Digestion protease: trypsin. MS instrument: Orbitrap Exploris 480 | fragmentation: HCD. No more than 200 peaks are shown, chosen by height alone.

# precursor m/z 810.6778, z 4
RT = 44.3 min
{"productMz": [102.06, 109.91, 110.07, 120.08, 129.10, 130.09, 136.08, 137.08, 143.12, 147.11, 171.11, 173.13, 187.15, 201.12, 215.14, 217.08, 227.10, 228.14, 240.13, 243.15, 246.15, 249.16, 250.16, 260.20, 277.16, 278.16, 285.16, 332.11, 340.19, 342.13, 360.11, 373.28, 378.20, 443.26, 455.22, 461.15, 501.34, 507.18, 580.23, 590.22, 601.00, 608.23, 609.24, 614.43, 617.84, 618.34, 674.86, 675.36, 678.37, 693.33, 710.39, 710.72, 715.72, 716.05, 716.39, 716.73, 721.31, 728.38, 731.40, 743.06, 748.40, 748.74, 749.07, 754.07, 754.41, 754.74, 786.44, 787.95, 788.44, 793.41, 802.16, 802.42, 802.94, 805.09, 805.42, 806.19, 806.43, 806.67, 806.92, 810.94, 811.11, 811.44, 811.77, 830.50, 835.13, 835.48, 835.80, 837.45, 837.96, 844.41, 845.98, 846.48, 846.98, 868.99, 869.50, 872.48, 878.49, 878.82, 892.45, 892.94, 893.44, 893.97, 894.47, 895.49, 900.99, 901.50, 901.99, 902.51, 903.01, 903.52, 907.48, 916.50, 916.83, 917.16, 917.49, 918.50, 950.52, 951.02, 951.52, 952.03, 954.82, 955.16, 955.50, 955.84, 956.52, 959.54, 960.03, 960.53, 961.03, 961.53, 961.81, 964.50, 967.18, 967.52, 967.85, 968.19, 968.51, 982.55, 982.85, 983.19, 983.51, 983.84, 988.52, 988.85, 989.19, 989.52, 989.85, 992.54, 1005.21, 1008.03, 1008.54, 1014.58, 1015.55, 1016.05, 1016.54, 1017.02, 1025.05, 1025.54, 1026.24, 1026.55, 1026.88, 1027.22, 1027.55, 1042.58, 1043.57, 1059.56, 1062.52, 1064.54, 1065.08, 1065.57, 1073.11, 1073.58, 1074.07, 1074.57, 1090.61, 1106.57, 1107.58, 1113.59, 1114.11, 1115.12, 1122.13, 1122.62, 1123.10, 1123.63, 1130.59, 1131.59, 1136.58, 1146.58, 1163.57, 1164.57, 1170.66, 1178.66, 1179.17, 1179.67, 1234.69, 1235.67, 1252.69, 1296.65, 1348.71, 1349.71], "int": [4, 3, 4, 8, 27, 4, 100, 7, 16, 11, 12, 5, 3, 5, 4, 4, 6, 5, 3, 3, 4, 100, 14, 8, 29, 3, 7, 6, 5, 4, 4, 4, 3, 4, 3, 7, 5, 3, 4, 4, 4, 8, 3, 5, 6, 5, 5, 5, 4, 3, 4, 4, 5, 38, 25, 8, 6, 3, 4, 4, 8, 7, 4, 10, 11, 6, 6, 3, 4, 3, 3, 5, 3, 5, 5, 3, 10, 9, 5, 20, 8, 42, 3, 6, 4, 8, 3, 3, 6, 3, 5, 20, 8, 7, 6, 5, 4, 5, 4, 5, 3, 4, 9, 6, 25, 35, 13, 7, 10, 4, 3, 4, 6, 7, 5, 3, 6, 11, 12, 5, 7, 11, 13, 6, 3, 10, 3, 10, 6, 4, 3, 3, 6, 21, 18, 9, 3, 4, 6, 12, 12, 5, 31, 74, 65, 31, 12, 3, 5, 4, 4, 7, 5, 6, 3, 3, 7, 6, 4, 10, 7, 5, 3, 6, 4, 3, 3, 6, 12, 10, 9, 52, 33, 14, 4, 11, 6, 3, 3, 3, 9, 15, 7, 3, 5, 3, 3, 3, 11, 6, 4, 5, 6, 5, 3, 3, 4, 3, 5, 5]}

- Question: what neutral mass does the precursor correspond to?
  The value is 3238.682 Da, the product of (m/z − 1.00728) and 4.

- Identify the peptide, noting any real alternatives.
  YLTDDEFINTKVPEIINKM[+15.9949]ESELGALIK
Conf.: 0.99
Not ruled out: none

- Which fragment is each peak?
  imm. E = 102.06 | imm. F = 120.08 | y1-H2O+ = 129.10 | y1-NH3+ = 130.09 | imm. Y = 136.08 | imm. Y iso1 = 137.08 | y1+ = 147.11 | y3++ = 187.15 | a2+ = 249.16 | a2+ iso1 = 250.16 | y2+ = 260.20 | b2+ = 277.16 | b2+ iso1 = 278.16 | internal TDD = 332.11 | internal PEI = 340.19 | internal DDE = 360.11 | y3+ = 373.28 | b3+ = 378.20 | internal NTKV = 443.26 | internal TDDE = 461.15 | y5+ = 501.34 | y16+++ = 601.00 | y6+ = 614.43 | y11++ = 617.84 | y11++ iso1 = 618.34 | y12++ = 674.86 | y12++ iso1 = 675.36 | y19+++ = 710.39 | y13++ = 731.40 | y14++ = 787.95 | precursor-H2O++++ = 806.19 | precursor-NH3++++ = 806.43 | precursor-NH3++++ iso1 = 806.67 | precursor-NH3++++ iso2 = 806.92 | y8+ = 830.50 | y22+++ = 835.13 | y16-CH4SO++ = 868.99 | y16-CH4SO++ iso1 = 869.50 | y16++ = 900.99 | y16++ iso1 = 901.50 | y16++ iso2 = 901.99 | y24+++ = 916.50 | y24+++ iso1 = 916.83 | y24+++ iso2 = 917.16 | y24+++ iso3 = 917.49 | y17++ = 950.52 | y17++ iso1 = 951.02 | y17++ iso2 = 951.52 | y17++ iso3 = 952.03 | y25+++ = 954.82 | y25+++ iso1 = 955.16 | y25+++ iso2 = 955.50 | y25+++ iso3 = 955.84 | y9+ = 959.54 | y26+++ = 988.52 | y26+++ iso1 = 988.85 | y26+++ iso2 = 989.19 | y26+++ iso3 = 989.52 | y18++ = 1014.58 | y10-CH4SO+ = 1042.58 | y19++ = 1065.08 | y10+ = 1106.57 | y10+ iso1 = 1107.58 | y20-NH3++ = 1113.59 | y20++ = 1122.13 | y20++ iso1 = 1122.62 | y21++ = 1178.66 | y11+ = 1234.69 | y12+ = 1348.71 | y12+ iso1 = 1349.71

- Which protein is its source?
  A-type ATP synthase subunit A (atpA, Q6LYE7, Methanococcus maripaludis), residues 559 to 586.

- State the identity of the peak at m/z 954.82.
  The signal at m/z 954.82 corresponds to y25+++, namely the last 25 residues (DDEFINTKVPEIINKMESELGALIK), charge 3+.

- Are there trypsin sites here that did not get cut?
  2 (after K11 and K18).

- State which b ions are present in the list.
  b2 and b3.